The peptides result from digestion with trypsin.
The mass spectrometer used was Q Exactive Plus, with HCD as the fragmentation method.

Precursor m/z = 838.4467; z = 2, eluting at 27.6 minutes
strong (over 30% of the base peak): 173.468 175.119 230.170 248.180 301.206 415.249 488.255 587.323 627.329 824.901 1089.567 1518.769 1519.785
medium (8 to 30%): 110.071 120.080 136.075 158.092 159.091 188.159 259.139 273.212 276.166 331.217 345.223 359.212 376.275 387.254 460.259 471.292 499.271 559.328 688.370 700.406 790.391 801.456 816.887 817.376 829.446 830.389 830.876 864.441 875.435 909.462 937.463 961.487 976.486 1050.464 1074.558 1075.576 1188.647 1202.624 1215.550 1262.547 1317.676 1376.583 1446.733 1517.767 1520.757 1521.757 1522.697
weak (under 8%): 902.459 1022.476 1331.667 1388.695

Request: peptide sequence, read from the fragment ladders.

Taking the precursor at m/z 838.4467 with its charge of 2+, we get a neutral mass of 1674.879 Da.

From a start of water plus a proton (19.018), the y ions read from the C-terminal end:
y1 175.119: +156.101 = R
y3 345.223: +170.104 = a gap, perhaps A + V, or G + L/I
y? 875.435: +530.212 = a gap, not read here
y? 976.486: +101.051 = T
y? 1089.567: +113.081 = L/I
y? 1188.647: +99.080 = V
y? 1317.676: +129.029 = E
From the final y ion to the whole peptide (MH+): 358.21 = E with the terminal +229.16

From a start of one proton (1.007), the b ions read from the N-terminal end:
b1 359.212: +358.205 = E with the terminal +229.16
b2 488.255: +129.043 = E
b3 587.323: +99.068 = V
b4 700.406: +113.083 = L/I
b5 801.456: +101.050 = T
b6 961.487: +160.031 = C(+57.02)
b7 1074.558: +113.071 = L/I
b8 1202.624: +128.066 = Q
b9 1331.667: +129.043 = E
b10 1388.695: +57.028 = G
Delta mass, final b ion to full peptide (MH+ minus water): 269.18 = a gap, perhaps L/I + R

Joining the ladders at b 1388.695 and y 175.119: 113.08 = L/I

Peptide matched to the spectrum: [+229.1629]-EEVLTC[+57.0215]LQEGLR, computed mass 1674.881 Da. Telling L from I takes more than these masses.

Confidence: 0.99
Peak identities:
y1-NH3	158.092
y1	175.119
tag ion	230.170
a1	331.217
y3	345.223
b1	359.212
a2	460.259
b2	488.255
a3	559.328
b3	587.323
b4	700.406
b5	801.456
p-H2O++	829.446
y7	875.435
b6	961.487
y8	976.486
b7	1074.558
y9	1089.567
y10	1188.647
b8	1202.624
y11	1317.676
b9	1331.667
b10	1388.695